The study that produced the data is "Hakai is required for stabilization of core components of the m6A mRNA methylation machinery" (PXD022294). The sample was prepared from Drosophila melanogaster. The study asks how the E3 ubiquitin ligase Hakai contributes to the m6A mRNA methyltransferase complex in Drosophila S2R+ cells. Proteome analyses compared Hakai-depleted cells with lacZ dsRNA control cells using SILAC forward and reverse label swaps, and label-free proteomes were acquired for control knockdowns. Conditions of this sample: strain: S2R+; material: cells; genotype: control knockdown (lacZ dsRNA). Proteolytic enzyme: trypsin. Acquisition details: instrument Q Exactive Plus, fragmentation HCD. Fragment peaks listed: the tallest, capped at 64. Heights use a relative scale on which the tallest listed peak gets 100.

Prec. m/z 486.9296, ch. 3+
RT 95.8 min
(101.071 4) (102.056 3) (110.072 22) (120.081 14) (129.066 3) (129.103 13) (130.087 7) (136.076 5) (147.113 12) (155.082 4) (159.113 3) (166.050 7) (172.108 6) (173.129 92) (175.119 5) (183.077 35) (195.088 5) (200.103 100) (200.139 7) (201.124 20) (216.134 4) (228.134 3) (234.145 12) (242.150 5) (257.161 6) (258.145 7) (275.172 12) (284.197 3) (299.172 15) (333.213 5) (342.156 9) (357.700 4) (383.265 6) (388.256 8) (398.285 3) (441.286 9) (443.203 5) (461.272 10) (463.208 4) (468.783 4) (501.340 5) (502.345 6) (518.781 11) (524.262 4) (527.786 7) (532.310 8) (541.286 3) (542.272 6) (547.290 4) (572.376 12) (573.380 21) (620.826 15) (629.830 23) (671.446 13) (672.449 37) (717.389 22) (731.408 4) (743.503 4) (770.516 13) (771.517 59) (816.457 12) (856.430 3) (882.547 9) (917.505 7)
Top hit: SLFGHTVGGAAGAVSK
Estimated confidence: confident, 99%
Elemental formula: C64H103N19O20; Calculated mass: 1457.7627 Da; Error: +2.9 ppm; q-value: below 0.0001; Protein's organism: Drosophila melanogaster
Fragment matches: 200.103 internal GAA, 173.129 a2+, 629.830 y14++, 110.072 immonium H, 717.389 y9+, 201.124 b2+, 299.172 internal AGAV, 620.826 y14-H2O++, 120.081 immonium F, 129.103 y1-H2O+, 234.145 y2+, 816.457 y10+, 147.113 y1+, 518.781 y12-H2O++, 461.272 y5+, 342.156 internal FGH, 532.310 y6+, 527.786 y12++, 258.145 y6-NH3++, 917.505 y11+, 130.087 y1-NH3+, 542.272 b5+, 195.088 internal GH, 443.203 internal FGHT, 333.213 y3+, 101.071 internal GA-CO, 547.290 y13-H2O++, 524.262 b5-H2O+, 216.134 y2-H2O+, 856.430 b9+, 129.066 internal GA, 228.134 internal GAV